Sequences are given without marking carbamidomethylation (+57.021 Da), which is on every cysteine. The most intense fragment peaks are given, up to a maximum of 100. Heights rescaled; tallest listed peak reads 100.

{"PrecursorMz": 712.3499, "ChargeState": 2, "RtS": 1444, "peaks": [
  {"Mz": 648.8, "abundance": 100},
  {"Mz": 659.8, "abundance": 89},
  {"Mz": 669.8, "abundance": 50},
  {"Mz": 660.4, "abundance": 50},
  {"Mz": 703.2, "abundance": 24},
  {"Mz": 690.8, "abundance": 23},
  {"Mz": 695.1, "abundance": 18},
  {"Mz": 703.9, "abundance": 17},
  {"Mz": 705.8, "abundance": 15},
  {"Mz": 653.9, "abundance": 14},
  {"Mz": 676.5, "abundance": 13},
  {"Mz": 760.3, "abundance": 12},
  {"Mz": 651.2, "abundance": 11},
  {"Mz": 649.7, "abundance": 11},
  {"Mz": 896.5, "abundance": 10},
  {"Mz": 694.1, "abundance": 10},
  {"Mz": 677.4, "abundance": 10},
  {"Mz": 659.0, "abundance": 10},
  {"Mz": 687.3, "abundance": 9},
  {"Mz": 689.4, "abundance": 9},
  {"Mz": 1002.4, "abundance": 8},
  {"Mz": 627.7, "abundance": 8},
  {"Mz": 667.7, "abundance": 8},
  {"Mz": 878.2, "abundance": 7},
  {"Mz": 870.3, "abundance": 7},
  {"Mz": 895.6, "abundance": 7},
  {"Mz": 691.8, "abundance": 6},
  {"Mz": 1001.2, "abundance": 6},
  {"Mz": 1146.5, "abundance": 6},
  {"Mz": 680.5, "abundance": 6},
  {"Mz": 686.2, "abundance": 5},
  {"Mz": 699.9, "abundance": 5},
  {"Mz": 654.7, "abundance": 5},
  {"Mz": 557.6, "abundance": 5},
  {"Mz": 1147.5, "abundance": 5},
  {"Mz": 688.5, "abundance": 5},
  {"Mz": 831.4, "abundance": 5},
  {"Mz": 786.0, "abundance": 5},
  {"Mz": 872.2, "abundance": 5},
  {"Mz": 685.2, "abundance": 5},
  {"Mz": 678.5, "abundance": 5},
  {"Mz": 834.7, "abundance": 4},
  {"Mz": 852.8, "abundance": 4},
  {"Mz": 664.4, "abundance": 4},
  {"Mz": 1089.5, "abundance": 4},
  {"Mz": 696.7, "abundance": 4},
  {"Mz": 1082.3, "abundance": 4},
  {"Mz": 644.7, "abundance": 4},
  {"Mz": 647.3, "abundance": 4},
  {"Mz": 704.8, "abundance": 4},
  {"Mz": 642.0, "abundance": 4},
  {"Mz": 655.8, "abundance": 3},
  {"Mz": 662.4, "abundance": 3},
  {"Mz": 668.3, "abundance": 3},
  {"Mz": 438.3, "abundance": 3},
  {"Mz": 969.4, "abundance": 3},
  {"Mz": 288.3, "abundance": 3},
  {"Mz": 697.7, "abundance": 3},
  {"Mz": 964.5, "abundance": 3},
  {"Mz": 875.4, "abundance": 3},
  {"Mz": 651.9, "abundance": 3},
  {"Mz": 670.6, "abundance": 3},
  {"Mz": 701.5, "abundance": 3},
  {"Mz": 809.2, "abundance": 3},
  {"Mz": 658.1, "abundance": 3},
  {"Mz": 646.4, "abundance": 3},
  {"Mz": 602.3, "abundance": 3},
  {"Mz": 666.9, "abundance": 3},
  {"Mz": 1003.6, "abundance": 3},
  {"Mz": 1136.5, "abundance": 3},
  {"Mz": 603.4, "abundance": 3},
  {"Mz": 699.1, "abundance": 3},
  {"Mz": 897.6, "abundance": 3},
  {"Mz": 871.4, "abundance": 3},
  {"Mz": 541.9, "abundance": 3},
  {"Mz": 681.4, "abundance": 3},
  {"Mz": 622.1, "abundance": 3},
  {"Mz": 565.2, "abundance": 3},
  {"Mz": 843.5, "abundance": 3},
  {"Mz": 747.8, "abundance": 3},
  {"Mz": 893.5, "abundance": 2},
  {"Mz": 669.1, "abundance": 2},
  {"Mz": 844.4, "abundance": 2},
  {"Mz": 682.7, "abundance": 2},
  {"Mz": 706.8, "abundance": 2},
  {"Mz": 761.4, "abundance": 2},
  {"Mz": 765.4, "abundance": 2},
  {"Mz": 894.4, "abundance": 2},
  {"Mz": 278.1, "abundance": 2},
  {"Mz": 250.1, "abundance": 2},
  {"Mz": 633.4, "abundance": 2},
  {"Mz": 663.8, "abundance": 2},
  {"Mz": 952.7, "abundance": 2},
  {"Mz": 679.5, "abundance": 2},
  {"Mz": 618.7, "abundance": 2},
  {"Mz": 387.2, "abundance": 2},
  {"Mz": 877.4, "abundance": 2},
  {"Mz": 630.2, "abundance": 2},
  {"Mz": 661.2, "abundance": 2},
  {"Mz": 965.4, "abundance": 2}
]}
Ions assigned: y3 (387.2); y5 (602.3); y7 (760.3); y8 (831.4); y10 (1002.4); y11 (1089.5); y12 (1146.5); b2 (278.1); b12 (1136.5); y7 isotope (761.4); y12 isotope (1147.5)
Putative peptide: NYGSGNAGTTNVLR (fairly confident, 90%)
Elemental formula: C58H94N20O22
Precursor mass error: +0.1 ppm
Matched intensity: 7%
Bonds covered: 8 of 13
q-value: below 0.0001
From protein: Glycerol-3-phosphate acyltransferase (plsY, A0AAC9W4G9)
Measured neutral mass: 1422.685 Da

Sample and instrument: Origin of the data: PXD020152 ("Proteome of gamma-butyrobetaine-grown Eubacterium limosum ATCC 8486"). The sample was prepared from Eubacterium limosum. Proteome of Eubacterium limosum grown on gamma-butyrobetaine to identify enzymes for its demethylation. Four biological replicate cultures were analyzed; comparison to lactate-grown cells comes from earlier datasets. The sample was digested using trypsin. Recorded on Orbitrap Fusion. Low-resolution MS/MS; allow 0.5 m/z on fragment masses.